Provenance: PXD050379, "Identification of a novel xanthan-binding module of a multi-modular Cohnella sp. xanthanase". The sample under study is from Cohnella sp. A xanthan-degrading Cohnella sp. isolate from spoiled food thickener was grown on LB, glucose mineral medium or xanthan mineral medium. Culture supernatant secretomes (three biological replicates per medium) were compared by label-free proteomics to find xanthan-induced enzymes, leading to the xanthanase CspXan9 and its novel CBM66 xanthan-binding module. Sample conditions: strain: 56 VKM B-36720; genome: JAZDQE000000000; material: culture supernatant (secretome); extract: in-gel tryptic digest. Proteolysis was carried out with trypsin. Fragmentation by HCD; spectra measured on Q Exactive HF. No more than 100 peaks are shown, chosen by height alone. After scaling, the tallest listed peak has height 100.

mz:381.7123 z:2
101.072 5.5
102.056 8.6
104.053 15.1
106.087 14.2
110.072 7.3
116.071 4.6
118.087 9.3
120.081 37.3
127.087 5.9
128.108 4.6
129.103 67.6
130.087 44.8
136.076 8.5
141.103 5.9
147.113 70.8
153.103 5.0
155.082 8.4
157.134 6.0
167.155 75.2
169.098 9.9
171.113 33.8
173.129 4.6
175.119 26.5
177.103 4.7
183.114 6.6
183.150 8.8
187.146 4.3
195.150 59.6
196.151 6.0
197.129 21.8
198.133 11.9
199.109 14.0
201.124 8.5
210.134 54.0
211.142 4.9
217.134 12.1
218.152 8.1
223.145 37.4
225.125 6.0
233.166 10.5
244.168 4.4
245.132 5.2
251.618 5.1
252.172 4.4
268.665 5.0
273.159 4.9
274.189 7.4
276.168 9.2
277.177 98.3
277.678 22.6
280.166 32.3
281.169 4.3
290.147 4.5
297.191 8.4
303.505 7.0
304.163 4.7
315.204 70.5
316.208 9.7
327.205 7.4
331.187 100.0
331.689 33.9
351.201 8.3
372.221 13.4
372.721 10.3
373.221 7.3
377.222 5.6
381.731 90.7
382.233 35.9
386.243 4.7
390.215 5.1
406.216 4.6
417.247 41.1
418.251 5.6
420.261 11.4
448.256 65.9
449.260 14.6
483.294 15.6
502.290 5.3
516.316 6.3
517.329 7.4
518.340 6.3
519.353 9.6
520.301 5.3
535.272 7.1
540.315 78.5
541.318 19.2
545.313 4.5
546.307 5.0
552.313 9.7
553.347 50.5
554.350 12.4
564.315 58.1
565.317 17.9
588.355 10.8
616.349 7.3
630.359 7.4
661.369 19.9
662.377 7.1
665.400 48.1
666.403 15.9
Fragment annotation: 147.113 y1 | 417.247 y5 | 564.315 y6 | 661.369 y7 | 331.187 y7(2+) | 199.109 b2 | 129.103 y1-H2O | 130.087 y1-NH3 | 171.113 a2 | 120.081 imm F | 331.689 y7(2+)+i | 418.251 y5+i | 565.317 y6+i | 662.377 y7+i
Likeliest peptide: TPFGGGVK [fairly high]
Monoisotopic mass: 761.4072 Da
Precursor error: +3.7 ppm
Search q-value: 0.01
Observed mass: 761.410 Da